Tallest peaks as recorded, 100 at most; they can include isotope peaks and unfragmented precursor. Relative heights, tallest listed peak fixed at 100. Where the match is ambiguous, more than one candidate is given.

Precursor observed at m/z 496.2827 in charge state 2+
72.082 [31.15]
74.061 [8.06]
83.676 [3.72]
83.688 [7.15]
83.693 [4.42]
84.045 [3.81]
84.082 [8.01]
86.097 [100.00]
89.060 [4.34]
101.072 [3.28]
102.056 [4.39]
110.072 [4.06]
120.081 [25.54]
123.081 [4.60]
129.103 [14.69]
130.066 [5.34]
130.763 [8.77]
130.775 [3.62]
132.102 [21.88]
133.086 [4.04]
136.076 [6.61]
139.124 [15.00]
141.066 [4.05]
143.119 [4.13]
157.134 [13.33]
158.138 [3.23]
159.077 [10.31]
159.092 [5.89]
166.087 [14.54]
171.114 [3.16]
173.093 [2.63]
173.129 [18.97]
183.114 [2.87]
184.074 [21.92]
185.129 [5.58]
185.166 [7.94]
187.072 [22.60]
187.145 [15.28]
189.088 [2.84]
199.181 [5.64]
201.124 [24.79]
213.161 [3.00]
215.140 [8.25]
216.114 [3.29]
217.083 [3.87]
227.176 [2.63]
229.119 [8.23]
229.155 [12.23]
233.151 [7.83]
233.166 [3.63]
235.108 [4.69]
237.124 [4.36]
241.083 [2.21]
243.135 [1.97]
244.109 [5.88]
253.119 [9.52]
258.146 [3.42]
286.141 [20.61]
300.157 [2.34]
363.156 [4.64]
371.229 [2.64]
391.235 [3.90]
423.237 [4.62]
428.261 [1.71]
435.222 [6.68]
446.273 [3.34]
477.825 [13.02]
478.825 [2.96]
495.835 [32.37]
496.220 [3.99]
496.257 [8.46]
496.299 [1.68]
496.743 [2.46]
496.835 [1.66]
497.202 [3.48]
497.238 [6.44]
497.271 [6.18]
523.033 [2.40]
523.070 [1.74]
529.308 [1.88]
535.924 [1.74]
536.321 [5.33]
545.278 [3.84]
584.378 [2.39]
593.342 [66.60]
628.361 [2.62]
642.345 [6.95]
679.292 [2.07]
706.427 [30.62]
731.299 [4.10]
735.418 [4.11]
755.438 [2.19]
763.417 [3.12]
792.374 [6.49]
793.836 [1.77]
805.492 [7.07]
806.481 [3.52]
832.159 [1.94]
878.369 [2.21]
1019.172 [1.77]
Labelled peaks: 72.082 = immonium V, 74.061 = immonium T, 84.045 = immonium E-H2O, 86.097 = immonium L/I, 102.056 = immonium E, 120.081 = immonium F, 143.119 = int(LG-CO), 159.077 = a2, 166.087 = y1, 171.114 = int(LG), 185.166 = int(VL-CO), 187.072 = b2, 187.145 = int(IT-CO), 201.124 = int(EV-CO), 213.161 = int(VL), 215.140 = int(IT), 229.119 = int(EV), 258.146 = a3, 286.141 = b3, 423.237 = y3, 428.261 = int(GITR), 536.321 = y4, 593.342 = y5, 706.427 = y6, 805.492 = y7
Shortlist:
  GEVLGITRF 99%
Mods: none
Calculated monoisotopic mass: 990.5498 Da
Precursor mass error: +1.0 ppm
Intensity explained: 50%
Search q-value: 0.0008
Stretches of unproven order: G1-E2, T7-R8

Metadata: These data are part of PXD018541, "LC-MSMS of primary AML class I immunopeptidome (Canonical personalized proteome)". The origin of the sample is Homo sapiens. Digestion protocol: none (no protease). Spectra were acquired on Q Exactive HF.